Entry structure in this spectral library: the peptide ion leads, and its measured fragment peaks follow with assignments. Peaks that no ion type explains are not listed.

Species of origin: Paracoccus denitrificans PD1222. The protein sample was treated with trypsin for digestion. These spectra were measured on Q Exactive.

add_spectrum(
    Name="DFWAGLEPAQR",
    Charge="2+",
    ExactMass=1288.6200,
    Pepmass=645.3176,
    ms2=[
    (101.0716,20,"imm(Q)"),
    (102.0554,21,"imm(E)"),
    (120.0812,71,"imm(F)"),
    (159.0919,999,"imm(W)"),
    (171.1130,18,"int(GL)"),
    (175.1190,116,"y1"),
    (230.1291,54,"int(WA-CO)"),
    (235.1078,224,"a2"),
    (258.1240,57,"int(WA)"),
    (263.1029,105,"b2"),
    (286.1504,19,"y2-NH3"),
    (297.1558,27,"int(PAQ)"),
    (306.1600,11,"int(FW-CO)"),
    (315.1451,24,"int(WAG)"),
    (334.1557,11,"int(FW)"),
    (449.1822,114,"b3"),
    (454.2395,52,"y4-NH3"),
    (471.2680,355,"y4"),
    (505.7563,18,"y9-NH3++"),
    (520.2194,53,"b4"),
    (577.2414,20,"b5"),
    (582.2994,19,"y5-H2O"),
    (600.3100,144,"y5"),
    (713.3970,77,"y6"),
    (770.4161,500,"y7"),
    (841.4532,393,"y8"),
    (1027.5353,53,"y9")
]
)
Assignment confidence: near certain, 99%

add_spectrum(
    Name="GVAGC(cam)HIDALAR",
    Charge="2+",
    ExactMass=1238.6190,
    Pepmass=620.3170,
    ms2=[
    (86.0972,292,"imm(L/I)"),
    (110.0716,235,"imm(H)"),
    (112.0874,177,"imm(R-NH3)"),
    (129.1026,600,"a2"),
    (157.0970,257,"b2"),
    (158.0921,214,"y1-NH3"),
    (175.1193,999,"y1"),
    (228.1338,51,"b3"),
    (229.1303,53,"y2-NH3"),
    (246.1562,238,"y2"),
    (359.2406,62,"y3"),
    (398.2272,159,"y7++"),
    (430.2765,178,"y4"),
    (478.2453,59,"y8++"),
    (506.7542,162,"y9++"),
    (542.2705,274,"y10++"),
    (545.3037,199,"y5"),
    (658.3883,338,"y6"),
    (795.4448,206,"y7"),
    (1012.4966,178,"y9"),
    (1083.5244,56,"y10")
]
)
Assignment confidence: near certain, 99%

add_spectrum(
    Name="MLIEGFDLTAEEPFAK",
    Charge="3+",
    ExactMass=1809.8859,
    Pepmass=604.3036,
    ms2=[
    (129.1027,116,"y1-H2O"),
    (130.0868,73,"y1-NH3"),
    (145.0976,195,"int(TA-CO)"),
    (147.1134,194,"y1"),
    (173.0924,223,"int(TA)"),
    (187.0721,63,"int(EG)"),
    (201.0879,91,"int(AE)"),
    (201.1238,278,"y2-NH3"),
    (205.0980,56,"int(GF)"),
    (215.1396,236,"int(LT)"),
    (217.1368,949,"a2"),
    (218.1506,106,"y2"),
    (229.1187,82,"int(DL)"),
    (243.1347,313,"int(IE)"),
    (245.1322,644,"b2"),
    (300.1574,56,"int(IEG)"),
    (316.1665,203,"int(PFA)"),
    (320.1252,74,"int(GFD)"),
    (334.1411,57,"int(EGF)"),
    (358.2167,92,"b3"),
    (449.1693,114,"int(EGFD)"),
    (462.2716,999,"y4"),
    (487.2621,69,"b4"),
    (591.3135,86,"y5"),
    (720.3576,510,"y6"),
    (791.3962,506,"y7"),
    (806.3776,295,"b7"),
    (892.4407,381,"y8")
]
)
Assignment confidence: near certain, 99%

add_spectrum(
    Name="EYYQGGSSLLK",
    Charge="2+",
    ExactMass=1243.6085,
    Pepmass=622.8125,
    ms2=[
    (86.0973,263,"imm(L/I)"),
    (101.0716,85,"imm(Q)"),
    (102.0555,46,"a1"),
    (129.1026,91,"y1-H2O"),
    (130.0867,82,"y1-NH3"),
    (136.0760,999,"imm(Y)"),
    (147.1130,143,"y1"),
    (199.1809,69,"int(LL-CO)"),
    (227.1760,36,"int(LL)"),
    (260.1974,126,"y2"),
    (265.1185,398,"a2"),
    (275.1029,79,"b2-H2O"),
    (292.1296,114,"int(YQ)"),
    (293.1123,148,"b2"),
    (373.2814,21,"y3"),
    (386.2221,37,"y8-H2O++"),
    (438.1670,40,"b3-H2O"),
    (460.3170,20,"y4"),
    (468.2437,26,"y9-NH3++"),
    (547.3462,19,"y5"),
    (661.3887,369,"y7"),
    (771.4378,25,"y8-H2O"),
    (772.4218,160,"y8-NH3"),
    (789.4476,103,"y8"),
    (952.5117,130,"y9")
]
)
Assignment confidence: near certain, 99%

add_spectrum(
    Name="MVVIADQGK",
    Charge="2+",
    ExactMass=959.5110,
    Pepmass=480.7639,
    ms2=[
    (72.0817,316,"imm(V)"),
    (84.0453,19,"imm(Q-NH3)"),
    (84.0817,55,"imm(K-NH3)"),
    (86.0972,211,"imm(L/I)"),
    (88.0401,37,"imm(D)"),
    (101.0717,37,"imm(Q)"),
    (104.0534,292,"imm(M)"),
    (129.1026,96,"y1-H2O"),
    (130.0865,22,"y1-NH3"),
    (147.1125,33,"y1"),
    (171.1498,31,"int(VV-CO)"),
    (185.1286,20,"int(IA)"),
    (185.1652,137,"int(VI-CO)"),
    (186.1239,219,"y2-H2O"),
    (199.1445,24,"int(VV)"),
    (203.1215,999,"a2"),
    (204.1224,26,"a2 M+1"),
    (204.1345,68,"y2"),
    (213.1602,77,"int(VI)"),
    (231.1165,473,"b2"),
    (244.0931,21,"int(DQ)"),
    (300.1551,20,"int(IAD)"),
    (314.1822,46,"y3-H2O"),
    (315.1302,25,"int(ADQ)"),
    (315.1667,78,"y3-NH3"),
    (330.1855,87,"b3"),
    (332.1934,136,"y3"),
    (428.2144,20,"int(IADQ)"),
    (447.2198,93,"y4"),
    (518.2578,284,"y5"),
    (631.3403,241,"y6"),
    (730.4104,341,"y7"),
    (829.4807,42,"y8")
]
)
Assignment confidence: near certain, 99%